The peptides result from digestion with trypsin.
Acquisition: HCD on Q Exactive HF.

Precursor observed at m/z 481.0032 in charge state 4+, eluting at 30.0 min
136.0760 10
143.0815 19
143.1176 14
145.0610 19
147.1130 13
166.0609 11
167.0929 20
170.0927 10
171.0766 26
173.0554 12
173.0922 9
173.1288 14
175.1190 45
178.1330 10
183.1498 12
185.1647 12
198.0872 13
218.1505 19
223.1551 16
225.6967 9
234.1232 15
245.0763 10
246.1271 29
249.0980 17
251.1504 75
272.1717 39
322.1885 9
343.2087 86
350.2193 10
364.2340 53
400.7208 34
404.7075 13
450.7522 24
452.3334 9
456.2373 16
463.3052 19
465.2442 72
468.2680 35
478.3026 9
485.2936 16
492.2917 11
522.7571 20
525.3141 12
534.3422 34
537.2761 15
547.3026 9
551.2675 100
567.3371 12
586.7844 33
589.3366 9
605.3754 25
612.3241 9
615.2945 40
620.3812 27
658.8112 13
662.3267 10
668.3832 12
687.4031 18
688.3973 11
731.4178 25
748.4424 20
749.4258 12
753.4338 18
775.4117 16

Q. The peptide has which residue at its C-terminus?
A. That is arginine (R).

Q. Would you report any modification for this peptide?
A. No modification to report.

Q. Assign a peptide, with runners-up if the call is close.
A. LHLVAASGAGDEDTVGRPR (prob. 99%)

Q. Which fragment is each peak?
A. 143.0815 is internal-AA; 145.0610 is internal-SG; 173.0554 is internal-GD; 175.1190 is y1; 223.1551 is a2; 245.0763 is internal-DE; 251.1504 is b2; 272.1717 is y2; 343.2087 is y6 2+; 350.2193 is internal-HLV; 364.2340 is b3; 400.7208 is y7 2+; 456.2373 is y8-H2O 2+; 463.3052 is b4; 465.2442 is y8 2+; 468.2680 is y4-NH3; 485.2936 is y4; 522.7571 is y9 2+; 534.3422 is b5; 551.2675 is y10 2+; 567.3371 is y5-NH3; 586.7844 is y11 2+; 605.3754 is b6; 615.2945 is y12 2+; 658.8112 is y13 2+; 668.3832 is y6-NH3; 731.4178 is b8-H2O; 749.4258 is b8

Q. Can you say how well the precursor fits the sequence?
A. Theory gives m/z 481.0026; the error is then +1.2 ppm.